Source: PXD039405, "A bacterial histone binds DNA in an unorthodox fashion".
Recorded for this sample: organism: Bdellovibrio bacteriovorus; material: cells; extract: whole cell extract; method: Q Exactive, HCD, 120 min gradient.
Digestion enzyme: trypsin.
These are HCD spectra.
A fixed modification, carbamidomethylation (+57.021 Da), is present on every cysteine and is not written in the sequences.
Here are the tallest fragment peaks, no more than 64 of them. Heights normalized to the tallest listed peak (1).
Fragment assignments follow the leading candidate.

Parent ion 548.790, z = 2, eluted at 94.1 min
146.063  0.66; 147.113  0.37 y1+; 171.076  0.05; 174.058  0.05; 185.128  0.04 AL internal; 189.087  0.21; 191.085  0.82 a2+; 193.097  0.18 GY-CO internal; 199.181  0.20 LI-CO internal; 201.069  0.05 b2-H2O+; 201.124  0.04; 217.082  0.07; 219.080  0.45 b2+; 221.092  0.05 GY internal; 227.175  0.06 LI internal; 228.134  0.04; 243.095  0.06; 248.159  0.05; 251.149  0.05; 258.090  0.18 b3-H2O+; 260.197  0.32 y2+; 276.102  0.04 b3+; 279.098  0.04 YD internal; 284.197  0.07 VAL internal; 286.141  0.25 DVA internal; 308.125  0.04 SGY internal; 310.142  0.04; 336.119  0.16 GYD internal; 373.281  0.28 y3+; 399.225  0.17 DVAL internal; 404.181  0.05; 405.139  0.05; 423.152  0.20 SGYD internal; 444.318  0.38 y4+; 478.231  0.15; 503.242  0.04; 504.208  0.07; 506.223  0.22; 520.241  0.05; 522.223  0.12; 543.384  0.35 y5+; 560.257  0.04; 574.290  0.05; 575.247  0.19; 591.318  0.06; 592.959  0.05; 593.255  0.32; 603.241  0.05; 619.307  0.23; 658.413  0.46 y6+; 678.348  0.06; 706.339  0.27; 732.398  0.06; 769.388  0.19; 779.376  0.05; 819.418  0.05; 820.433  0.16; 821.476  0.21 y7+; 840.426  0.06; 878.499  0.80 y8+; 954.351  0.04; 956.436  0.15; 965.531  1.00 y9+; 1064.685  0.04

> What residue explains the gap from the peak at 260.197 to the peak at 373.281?
The distance between the peaks is 113.084, which fits the residue mass of leucine or isoleucine (L/I), 113.084.

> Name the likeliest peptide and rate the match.
MSGYDVALIK
Est. probability: 99%